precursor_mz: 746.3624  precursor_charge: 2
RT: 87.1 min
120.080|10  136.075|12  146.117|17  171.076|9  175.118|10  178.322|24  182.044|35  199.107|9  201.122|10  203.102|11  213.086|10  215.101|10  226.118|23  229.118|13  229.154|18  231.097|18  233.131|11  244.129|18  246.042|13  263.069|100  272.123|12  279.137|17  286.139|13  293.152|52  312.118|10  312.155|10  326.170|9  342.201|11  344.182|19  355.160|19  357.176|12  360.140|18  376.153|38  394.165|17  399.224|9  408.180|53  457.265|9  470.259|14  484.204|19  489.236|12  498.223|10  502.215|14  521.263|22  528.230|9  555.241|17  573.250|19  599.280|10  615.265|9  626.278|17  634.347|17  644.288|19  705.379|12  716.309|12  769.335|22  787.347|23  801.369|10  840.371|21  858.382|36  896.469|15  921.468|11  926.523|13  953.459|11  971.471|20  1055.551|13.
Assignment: no peptide assigned

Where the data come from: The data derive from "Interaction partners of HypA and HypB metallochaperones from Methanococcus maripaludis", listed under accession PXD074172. Taxonomy: Methanococcus maripaludis. The study identifies proteins that interact with the nickel metallochaperones HypA and HypB in the methanogen Methanococcus maripaludis. Strep-tagged HypA or HypB was overexpressed in M. maripaludis and affinity purified, and co-purifying proteins were identified by LC-MS/MS. Recorded for this sample: material: Strep-Tactin affinity-purified protein complexes. The peptides come from proteins digested with trypsin. Spectra from Orbitrap Fusion Lumos.